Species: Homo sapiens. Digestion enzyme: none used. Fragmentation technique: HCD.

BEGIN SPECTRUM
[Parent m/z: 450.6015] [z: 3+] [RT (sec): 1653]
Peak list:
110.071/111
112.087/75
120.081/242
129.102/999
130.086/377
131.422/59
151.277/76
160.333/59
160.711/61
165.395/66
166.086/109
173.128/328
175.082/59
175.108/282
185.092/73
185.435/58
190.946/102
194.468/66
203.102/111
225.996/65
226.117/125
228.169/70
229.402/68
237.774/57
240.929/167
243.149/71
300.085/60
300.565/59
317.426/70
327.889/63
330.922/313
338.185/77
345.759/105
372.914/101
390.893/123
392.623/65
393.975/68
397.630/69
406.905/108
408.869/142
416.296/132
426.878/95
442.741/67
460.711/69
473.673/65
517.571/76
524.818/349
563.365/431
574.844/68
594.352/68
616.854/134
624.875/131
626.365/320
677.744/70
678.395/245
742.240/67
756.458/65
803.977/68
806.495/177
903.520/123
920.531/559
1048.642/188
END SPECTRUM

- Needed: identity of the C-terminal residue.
  Residue: phenylalanine (F).

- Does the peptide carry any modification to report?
  No, none to report.

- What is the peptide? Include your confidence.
  TTVKNKDIRKF
Est. probability: 0.99
Next best: none in contention

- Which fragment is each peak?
  y1 at 166.086; y4 at 563.365; y5 at 678.395; y6 at 806.495; y7 at 920.531; y8 at 1048.642; y8++ at 524.818; y10++ at 624.875; b2 at 203.102; b2-H2O at 185.092; a2 at 175.108; imm R-NH3 at 112.087; imm F at 120.081

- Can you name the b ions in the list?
  b2.

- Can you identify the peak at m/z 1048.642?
  Assignment for m/z 1048.642: y8, i.e. the last 8 residues (KNKDIRKF), charge 1+.

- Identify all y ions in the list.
  y1, y4, y5, y6, y7, y8 and y10.

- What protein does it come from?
  Large ribosomal subunit protein uL6 (RPL9, P32969), residues 165 to 175.